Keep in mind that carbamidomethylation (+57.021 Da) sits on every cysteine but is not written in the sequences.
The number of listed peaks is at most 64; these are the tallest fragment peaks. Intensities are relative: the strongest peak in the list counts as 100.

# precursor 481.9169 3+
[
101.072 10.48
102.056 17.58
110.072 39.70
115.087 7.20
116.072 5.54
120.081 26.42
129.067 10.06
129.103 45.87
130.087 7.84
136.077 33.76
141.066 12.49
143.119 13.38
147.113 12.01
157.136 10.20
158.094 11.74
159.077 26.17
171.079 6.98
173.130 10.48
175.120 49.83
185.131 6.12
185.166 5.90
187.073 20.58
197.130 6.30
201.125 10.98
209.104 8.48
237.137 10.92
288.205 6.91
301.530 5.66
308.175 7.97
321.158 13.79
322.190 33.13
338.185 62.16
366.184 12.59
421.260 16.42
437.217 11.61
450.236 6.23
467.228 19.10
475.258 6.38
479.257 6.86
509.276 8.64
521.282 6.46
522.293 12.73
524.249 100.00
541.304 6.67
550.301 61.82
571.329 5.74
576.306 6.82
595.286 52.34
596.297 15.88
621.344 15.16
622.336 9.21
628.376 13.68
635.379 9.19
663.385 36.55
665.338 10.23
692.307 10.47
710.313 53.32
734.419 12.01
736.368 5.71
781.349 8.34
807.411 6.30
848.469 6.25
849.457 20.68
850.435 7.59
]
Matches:
* IAHVELADAGQ(+0.98)YR (prob. 99%)
Mods: deamidation on Q11 | Formula: C63H98N18O21 | Explained intensity: 68% | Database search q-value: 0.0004 | Protein: Basement membrane-specific heparan sulfate proteoglycan core protein (HSPG2, P98160) | Location: 3542-3554 | Observed mass: 1442.729 Da | Stretches of unproven order: I1-A2
Ions assigned: 524.25 = y4 | 338.19 = y2 | 550.30 = b5 | 710.31 = y6 | 595.29 = y5 | 175.12 = y1 | 110.07 = imm. H | 663.39 = b6 | 136.08 = imm. Y | 322.19 = b3 | 159.08 = internal-AD-CO | 849.46 = b8 | 187.07 = internal-AD | 467.23 = y3 | 102.06 = imm. E | 421.26 = b4 | 321.16 = y2-NH3 | 734.42 = b7 | 158.09 = y1-NH3 | 437.22 = internal-AHVE | 237.14 = internal-HV | 101.07 = internal-AG-CO | 692.31 = y6-H2O | 157.14 = a2 | 129.07 = internal-AG | 209.10 = internal-AH | 781.35 = y7 | 308.18 = internal-AHV | 185.13 = b2

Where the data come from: The sample was taken from Homo sapiens. Recorded for this sample: material: kidney biopsy, formalin-fixed paraffin-embedded; clinical group: focal segmental glomerulosclerosis (children). The proteins had been digested by trypsin. Acquired on Q Exactive HF with HCD.